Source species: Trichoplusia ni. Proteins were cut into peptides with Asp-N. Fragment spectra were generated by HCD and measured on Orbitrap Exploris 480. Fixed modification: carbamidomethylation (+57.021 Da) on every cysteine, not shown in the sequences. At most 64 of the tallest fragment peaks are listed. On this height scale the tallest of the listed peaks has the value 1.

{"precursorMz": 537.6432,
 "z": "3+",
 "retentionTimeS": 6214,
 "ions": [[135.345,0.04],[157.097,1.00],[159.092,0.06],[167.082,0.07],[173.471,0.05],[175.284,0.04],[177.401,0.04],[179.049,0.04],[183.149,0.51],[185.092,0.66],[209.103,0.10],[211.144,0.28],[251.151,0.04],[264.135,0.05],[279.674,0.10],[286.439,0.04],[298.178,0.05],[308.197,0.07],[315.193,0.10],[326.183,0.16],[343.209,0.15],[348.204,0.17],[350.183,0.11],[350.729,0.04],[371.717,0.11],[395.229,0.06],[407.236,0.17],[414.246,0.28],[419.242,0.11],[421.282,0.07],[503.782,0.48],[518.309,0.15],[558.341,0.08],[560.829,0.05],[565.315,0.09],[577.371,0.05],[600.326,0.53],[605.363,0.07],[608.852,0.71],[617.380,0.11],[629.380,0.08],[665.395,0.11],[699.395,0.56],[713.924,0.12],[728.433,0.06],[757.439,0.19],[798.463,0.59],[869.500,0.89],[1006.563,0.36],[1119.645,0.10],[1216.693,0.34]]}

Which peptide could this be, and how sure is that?
* PSPLPLHAVVWAPRA (prob. 0.99)

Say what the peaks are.
157.097 = a2; 159.092 = W immonium; 167.082 = b2-18; 183.149 = int. PL-28; 185.092 = b2; 209.103 = int. HA; 211.144 = int. PL; 251.151 = int. LH; 264.135 = b3-18; 298.178 = int. SPL; 308.197 = int. PLP; 326.183 = y3-17; 343.209 = y3; 348.204 = int. PLH; 371.717 = b7^2+; 395.229 = b4; 407.236 = b8^2+; 414.246 = y4; 419.242 = int. PLHA; 421.282 = int. PLPL; 503.782 = y9^2+; 518.309 = int. PLHAV; 558.341 = int. PLPLH; 577.371 = a6; 600.326 = y5; 605.363 = b6; 608.852 = y11^2+; 617.380 = int. PLHAVV; 629.380 = int. PLPLHA; 665.395 = y12^2+; 699.395 = y6; 713.924 = y13^2+; 757.439 = y14^2+; 798.463 = y7; 869.500 = y8; 1006.563 = y9; 1119.645 = y10; 1216.693 = y11

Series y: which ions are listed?
y3, y4, y5, y6, y7, y8, y9, y10, y11, y12, y13 and y14.

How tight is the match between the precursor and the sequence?
The calculated m/z comes out at 537.6437, for an error of -0.9 ppm.

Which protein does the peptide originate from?
Protein purity of essence (LOC113494523, A0A7E5VK81), residues 1025 to 1039.